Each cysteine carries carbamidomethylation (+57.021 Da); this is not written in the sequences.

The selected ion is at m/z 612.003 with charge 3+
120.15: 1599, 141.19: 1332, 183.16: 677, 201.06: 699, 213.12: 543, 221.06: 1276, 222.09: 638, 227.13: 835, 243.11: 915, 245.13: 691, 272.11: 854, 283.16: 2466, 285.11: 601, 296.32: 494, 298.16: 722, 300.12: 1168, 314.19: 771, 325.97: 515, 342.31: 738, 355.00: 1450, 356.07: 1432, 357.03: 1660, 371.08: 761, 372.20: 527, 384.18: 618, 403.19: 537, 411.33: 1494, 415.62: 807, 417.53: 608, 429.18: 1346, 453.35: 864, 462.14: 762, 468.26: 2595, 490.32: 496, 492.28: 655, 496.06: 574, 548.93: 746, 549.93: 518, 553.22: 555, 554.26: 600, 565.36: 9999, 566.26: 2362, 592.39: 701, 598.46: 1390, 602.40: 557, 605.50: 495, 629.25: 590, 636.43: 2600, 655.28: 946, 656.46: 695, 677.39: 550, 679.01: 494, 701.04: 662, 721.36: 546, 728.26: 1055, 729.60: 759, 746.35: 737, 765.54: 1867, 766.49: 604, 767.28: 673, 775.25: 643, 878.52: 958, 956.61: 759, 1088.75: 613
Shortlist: {"LWEVSMPLLEAPPPVR": "99%"}
PTMs: none
Formula: C86H136N20O22S
Theoretical neutral mass: 1832.9859 Da
Intensity explained: 44%
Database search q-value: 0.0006
Taxon: Methylorubrum extorquens
Observed mass: 1832.987 Da
Explained peaks:
| m/z | ion |
|---|---|
| 272.11 | a2 |
| 283.16 | y5++ or b2-NH3 |
| 300.12 | b2 |
| 429.18 | b3 |
| 468.26 | y4 |
| 565.36 | y5 |
| 566.26 | y5 isotope |
| 636.43 | y6 |
| 728.26 | b6-H2O |
| 746.35 | b6 |
| 765.54 | y7 |
| 766.49 | y7 isotope |
| 878.52 | y8 |
| 956.61 | b8 |
| 1088.75 | y10 |

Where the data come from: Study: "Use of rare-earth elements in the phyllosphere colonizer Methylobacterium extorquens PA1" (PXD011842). Taxonomy: Methylorubrum extorquens PA1. The study examines how rare-earth elements such as La3+ regulate methanol dehydrogenases and other proteins in the phyllosphere bacterium Methylobacterium extorquens PA1. Proteomes of bacteria recovered from Arabidopsis thaliana leaves (in planta) were compared with those of bacteria grown on plates, and La3+-regulated proteins were identified in defined media. The sample: strain: PA1; material: bacterial cells. Digestion enzyme: trypsin. MS/MS on Orbitrap Fusion, fragmentation by HCD. MS2 resolution: low (0.5 m/z tolerance).